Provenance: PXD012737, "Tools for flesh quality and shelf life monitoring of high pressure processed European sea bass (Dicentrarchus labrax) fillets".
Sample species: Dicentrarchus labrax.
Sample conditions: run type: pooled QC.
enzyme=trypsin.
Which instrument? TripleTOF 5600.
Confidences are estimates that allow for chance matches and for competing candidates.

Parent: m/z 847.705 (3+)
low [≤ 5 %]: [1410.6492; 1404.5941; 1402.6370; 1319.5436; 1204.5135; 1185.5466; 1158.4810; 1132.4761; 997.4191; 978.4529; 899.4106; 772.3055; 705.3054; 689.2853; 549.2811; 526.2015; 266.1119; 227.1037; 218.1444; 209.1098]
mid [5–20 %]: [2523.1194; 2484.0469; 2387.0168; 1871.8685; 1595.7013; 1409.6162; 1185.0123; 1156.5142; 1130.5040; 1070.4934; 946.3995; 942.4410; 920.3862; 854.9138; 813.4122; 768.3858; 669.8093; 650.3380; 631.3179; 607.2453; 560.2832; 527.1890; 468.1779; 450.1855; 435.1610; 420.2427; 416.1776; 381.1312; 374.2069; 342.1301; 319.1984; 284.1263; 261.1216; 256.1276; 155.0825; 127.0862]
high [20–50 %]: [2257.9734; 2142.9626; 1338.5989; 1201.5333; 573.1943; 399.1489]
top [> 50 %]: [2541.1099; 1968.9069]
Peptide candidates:
1) GPEDC(+71.04)PYLWAHMQEYTETTAK, probability 0.99
Share of listed intensity explained: 81%
Protein match: Glycogen debranching enzyme (agla, A0A8C4DB78)
Species: Dicentrarchus labrax
Precursor neutral mass: 2540.093 Da
Order not shown by the fragments: T19-K21
Marked peaks: 127.09: a2, 155.08: b2, 227.10: internal-PE, 256.13: a3, 261.12: internal-PY, 266.11: b3-18, 284.13: b3, 319.20: y3, 342.13: internal-PED, 374.21: internal-PYL, 399.15: b4, 420.24: y4, 549.28: y5, 560.28: internal-PYLW, 573.19: b5, 650.34: y6, 669.81: y11^2, 768.39: internal-PYLWAH, 813.41: y7, 854.91: y14^2, 942.44: y8, 946.40: b8, 1070.49: y9, 1132.48: b9, 1185.01: y19-18^2, 1201.53: y10, 1338.60: y11, 1409.62: y12, 1595.70: y13, 1871.87: y15, 1968.91: y16, 2142.96: y17, 2257.97: y18, 2387.02: y19, 2484.05: y20, 2541.11: precursor